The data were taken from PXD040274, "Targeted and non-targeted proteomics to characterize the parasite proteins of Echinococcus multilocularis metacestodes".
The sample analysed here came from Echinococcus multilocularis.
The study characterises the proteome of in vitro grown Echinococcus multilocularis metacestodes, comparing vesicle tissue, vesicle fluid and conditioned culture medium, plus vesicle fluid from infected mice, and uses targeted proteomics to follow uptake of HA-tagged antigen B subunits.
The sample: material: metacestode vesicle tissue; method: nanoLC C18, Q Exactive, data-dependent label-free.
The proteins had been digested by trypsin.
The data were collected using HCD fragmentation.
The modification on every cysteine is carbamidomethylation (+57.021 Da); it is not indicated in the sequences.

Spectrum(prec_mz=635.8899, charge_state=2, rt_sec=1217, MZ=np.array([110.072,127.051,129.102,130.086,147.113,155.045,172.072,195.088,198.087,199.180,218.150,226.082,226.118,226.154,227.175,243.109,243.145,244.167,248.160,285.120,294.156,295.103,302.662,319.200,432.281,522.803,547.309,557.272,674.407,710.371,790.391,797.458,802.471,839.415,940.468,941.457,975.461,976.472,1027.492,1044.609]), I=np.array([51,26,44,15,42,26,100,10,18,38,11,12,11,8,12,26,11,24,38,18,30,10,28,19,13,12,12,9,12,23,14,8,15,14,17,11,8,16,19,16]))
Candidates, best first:
- LINKQEALITK	99%
Calculated mass: 1269.7656 Da
Precursor error: -0.3 ppm
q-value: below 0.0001
Measured neutral mass: 1269.765 Da
Order not shown by the fragments: N3-K4, E6-A7
Assignments: 129.10: y1-H2O+; 130.09: y1-NH3+; 147.11: y1+; 199.18: a2+; 227.18: b2+; 248.16: y2+; 522.80: y9++; 674.41: y6+; 797.46: b7+; 802.47: y7+; 1044.61: y9+
Further peaks fit a co-eluting peptide: GNASTEYDLTAK (2+), giving 172.07: b2+; 218.15: y2+; 243.11: b3+; 319.20: y3+; 432.28: y4+; 547.31: y5+; 710.37: y6+; 839.42: y7+; 940.47: y8+; 1027.49: y9+